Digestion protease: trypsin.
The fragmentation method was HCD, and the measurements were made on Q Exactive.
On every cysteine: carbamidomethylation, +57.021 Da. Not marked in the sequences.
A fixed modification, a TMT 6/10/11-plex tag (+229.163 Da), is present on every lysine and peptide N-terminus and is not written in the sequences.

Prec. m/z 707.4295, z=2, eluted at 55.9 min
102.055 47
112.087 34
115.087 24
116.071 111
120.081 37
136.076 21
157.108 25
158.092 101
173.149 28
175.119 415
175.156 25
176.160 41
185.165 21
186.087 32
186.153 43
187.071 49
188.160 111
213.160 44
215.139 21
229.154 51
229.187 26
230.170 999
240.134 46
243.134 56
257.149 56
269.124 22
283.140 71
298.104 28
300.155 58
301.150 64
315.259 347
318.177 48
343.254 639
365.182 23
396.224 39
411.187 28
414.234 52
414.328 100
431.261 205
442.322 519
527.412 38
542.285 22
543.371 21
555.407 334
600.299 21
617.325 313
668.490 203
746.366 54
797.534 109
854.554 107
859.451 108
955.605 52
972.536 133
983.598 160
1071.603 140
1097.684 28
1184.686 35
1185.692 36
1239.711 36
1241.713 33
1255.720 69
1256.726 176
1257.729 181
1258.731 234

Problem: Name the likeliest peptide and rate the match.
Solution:
1. LVILEGELE(me)R: fairly confident

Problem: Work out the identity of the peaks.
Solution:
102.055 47 E immonium
112.087 34 R-NH3 immonium
115.087 24 unknown
116.071 111 unknown
120.081 37 unknown
136.076 21 unknown
157.108 25 y1-H2O
158.092 101 y1-NH3
173.149 28 unknown
175.119 415 y1
175.156 25 unknown
176.160 41 unknown
185.165 21 int VI-CO
186.087 32 unknown
186.153 43 unknown
187.071 49 int EG
188.160 111 unknown
213.160 44 int VI
215.139 21 int LE-CO
229.154 51 int LE(me)-CO
229.187 26 unknown
230.170 999 tag ion
240.134 46 unknown
243.134 56 int LE
257.149 56 int LE(me)
269.124 22 unknown
283.140 71 unknown
298.104 28 unknown
300.155 58 int LEG
301.150 64 y2-NH3
315.259 347 a1
318.177 48 y2
343.254 639 b1
365.182 23 unknown
396.224 39 unknown
411.187 28 unknown
414.234 52 y3-NH3
414.328 100 a2
431.261 205 y3
442.322 519 b2
527.412 38 a3
542.285 22 unknown
543.371 21 unknown
555.407 334 b3
600.299 21 y5-NH3
617.325 313 y5
668.490 203 b4
746.366 54 y6
797.534 109 b5
854.554 107 b6
859.451 108 y7
955.605 52 a7
972.536 133 y8
983.598 160 b7
1071.603 140 y9
1097.684 28 unknown
1184.686 35 unknown
1185.692 36 unknown
1239.711 36 unknown
1241.713 33 unknown
1255.720 69 unknown
1256.726 176 unknown
1257.729 181 unknown
1258.731 234 unknown

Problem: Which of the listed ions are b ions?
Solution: b1, b2, b3, b4, b5, b6 and b7.

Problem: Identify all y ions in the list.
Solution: y1, y2, y3, y5, y6, y7, y8 and y9.